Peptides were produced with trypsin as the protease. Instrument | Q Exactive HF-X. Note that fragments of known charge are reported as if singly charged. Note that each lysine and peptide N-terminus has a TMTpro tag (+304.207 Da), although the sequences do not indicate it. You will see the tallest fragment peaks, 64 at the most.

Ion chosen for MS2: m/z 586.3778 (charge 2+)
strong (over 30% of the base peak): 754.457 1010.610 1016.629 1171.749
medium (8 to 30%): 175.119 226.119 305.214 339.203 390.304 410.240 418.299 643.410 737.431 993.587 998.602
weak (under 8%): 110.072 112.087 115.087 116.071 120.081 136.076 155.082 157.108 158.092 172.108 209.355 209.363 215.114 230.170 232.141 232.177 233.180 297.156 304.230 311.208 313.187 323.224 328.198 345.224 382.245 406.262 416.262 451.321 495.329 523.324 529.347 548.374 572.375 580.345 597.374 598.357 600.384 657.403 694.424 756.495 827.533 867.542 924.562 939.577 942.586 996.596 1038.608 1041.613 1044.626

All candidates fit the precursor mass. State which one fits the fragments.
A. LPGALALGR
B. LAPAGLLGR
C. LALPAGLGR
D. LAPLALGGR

Select A (LPGALALGR).

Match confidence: secure
Peaks accounted for: 175.119 y1; 232.141 y2; 345.224 y3; 416.262 y4; 529.347 y5; 600.384 y6; 657.403 y7; 754.457 y8; 418.299 b1; 572.375 b3; 643.410 b4; 756.495 b5; 827.533 b6; 157.108 y1-H2O; 158.092 y1-NH3; 215.114 y2-NH3; 328.198 y3-NH3; 737.431 y8-NH3; 390.304 a1; 1171.749 precursor; 226.119 internal PGA; 313.187 internal GALA; 339.203 internal PGAL; 410.240 internal PGALA; 523.324 internal PGALAL; 112.087 R-NH3 immonium; 305.214 intact tag